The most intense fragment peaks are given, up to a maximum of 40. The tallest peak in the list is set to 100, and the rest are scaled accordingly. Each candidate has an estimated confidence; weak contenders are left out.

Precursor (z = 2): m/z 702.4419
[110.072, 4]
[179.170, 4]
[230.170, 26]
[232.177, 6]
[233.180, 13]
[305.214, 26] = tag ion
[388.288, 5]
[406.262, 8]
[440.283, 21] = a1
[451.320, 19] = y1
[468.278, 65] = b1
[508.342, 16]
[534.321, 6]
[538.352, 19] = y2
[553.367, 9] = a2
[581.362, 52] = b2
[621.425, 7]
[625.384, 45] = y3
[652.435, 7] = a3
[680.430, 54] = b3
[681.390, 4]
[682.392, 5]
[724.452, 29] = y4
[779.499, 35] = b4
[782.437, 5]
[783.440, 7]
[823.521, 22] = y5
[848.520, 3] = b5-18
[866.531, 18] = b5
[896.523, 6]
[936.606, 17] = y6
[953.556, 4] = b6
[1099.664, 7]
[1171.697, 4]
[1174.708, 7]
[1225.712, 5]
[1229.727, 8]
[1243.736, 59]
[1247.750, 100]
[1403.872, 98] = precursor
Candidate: [+304.2071]-YIVVSSK[+304.2071]
Confidence: high
Modified residues: a TMTpro tag on the N-terminus and a TMTpro tag on K7
Precursor error: +0.8 ppm
Intensity explained: 64%
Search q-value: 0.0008
Source protein: non-specific serine/threonine protein kinase (LOC103065877, A0A9F2WMA8)
Protein positions: 382-388
Taxon: Python bivittatus

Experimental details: Organism: Python bivittatus. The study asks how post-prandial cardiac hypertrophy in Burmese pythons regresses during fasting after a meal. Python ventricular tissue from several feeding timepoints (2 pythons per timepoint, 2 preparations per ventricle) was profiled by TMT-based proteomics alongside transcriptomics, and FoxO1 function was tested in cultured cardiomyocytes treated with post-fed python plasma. The proteins underwent trypsin digestion. Note that the instrument was Q Exactive HF-X. Fragment peaks have been charge-reduced to 1+ wherever their charge could be determined.